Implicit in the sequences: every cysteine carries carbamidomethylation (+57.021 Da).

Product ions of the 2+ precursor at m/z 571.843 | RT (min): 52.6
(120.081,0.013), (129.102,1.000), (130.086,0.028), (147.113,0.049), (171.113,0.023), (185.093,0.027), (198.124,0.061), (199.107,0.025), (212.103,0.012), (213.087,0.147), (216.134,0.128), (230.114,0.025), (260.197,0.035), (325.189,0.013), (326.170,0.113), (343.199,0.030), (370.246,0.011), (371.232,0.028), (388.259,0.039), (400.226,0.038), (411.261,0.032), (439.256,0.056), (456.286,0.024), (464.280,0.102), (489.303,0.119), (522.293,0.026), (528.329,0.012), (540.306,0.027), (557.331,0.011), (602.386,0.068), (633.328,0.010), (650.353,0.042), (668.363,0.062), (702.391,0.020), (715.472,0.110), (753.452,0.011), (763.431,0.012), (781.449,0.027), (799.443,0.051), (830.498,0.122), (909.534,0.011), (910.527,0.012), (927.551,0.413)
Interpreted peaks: 129.102 -> y1-H2O, 130.086 -> y1-NH3, 147.113 -> y1, 185.093 -> int PD-CO, 198.124 -> b2-H2O, 199.107 -> b2-NH3, 212.103 -> int TQ-H2O, 213.087 -> int PD, 216.134 -> b2, 230.114 -> int TQ, 260.197 -> y2, 325.189 -> int LTQ-H2O, 326.170 -> int PDL, 343.199 -> int LTQ, 370.246 -> y3-H2O, 371.232 -> y3-NH3, 388.259 -> y3, 439.256 -> int PDLL, 464.280 -> y8 2+, 489.303 -> y4, 528.329 -> y9 2+, 540.306 -> int PDLLT, 602.386 -> y5, 668.363 -> int PDLLTQ, 715.472 -> y6, 830.498 -> y7, 909.534 -> y8-H2O, 910.527 -> y8-NH3, 927.551 -> y8
Proposed peptides:
* SKPDLLTQLK, probability 99%
PTMs: none; Calculated monoisotopic mass: 1141.6707 Da; Bond coverage: 9 of 9; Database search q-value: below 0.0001; Source protein: 60S ribosomal protein L35 (LOC101256286, A0A3Q7HH44); Location: 13-22; Species: Solanum lycopersicum; Measured neutral mass: 1141.671 Da; Residues the ladder does not order: none

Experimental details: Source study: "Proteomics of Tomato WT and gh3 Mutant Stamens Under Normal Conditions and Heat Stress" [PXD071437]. Sample species: Solanum lycopersicum. Stamens ground, lysed in SDT buffer, FASP tryptic digestion, nano-UPLC coupled to Q Exactive Plus orbitrap mass spectrometer. The sample: strain: Micro-Tom; material: stamens from 10 mm floral buds. Digested with trypsin.